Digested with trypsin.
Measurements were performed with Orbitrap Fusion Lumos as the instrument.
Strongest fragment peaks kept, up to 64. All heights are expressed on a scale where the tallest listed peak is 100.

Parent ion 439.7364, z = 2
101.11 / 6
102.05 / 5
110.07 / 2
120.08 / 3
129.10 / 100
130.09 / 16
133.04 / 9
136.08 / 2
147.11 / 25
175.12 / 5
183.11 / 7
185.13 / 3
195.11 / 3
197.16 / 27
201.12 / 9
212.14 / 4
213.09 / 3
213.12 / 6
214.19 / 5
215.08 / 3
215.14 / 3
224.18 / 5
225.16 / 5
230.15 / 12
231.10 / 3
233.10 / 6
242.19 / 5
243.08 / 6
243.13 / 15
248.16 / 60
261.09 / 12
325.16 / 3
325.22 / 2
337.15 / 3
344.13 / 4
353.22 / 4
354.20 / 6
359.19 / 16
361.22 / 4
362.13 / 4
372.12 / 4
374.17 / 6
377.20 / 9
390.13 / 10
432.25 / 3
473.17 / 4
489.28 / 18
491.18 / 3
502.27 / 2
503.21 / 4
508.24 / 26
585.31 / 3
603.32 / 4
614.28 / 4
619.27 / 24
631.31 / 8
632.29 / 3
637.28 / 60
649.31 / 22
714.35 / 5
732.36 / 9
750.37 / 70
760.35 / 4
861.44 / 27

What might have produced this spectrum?
KIEMETK
Probability: 99%

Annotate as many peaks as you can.
147.11  y1+
248.16  y2+
377.20  y3+
508.24  y4+
637.28  y5+
750.37  y6+
242.19  b2+
502.27  b4+
631.31  b5+
732.36  b6+
129.10  y1-H2O+
130.09  y1-NH3+
230.15  y2-H2O+
359.19  y3-H2O+
619.27  y5-H2O+
224.18  b2-H2O+
225.16  b2-NH3+
353.22  b3-H2O+
354.20  b3-NH3+
614.28  b5-NH3+
714.35  b6-H2O+
101.11  a1+
214.19  a2+
603.32  a5+
213.09  int(ET-H2O)
215.14  int(IE-CO)
231.10  int(ET)
233.10  int(EM-CO)
243.08  int(EM-H2O)
243.13  int(IE)
261.09  int(EM)
344.13  int(MET-H2O)
362.13  int(MET)
372.12  int(EME-H2O)
374.17  int(IEM)
390.13  int(EME)
491.18  int(EMET)
503.21  int(IEME)
102.05  E immonium

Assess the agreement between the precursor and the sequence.
Calc. m/z 439.7362, error +0.4 ppm.

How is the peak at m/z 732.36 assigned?
That's b6+ at m/z 732.36, in other words the first 6 residues (KIEMET), charge 1+.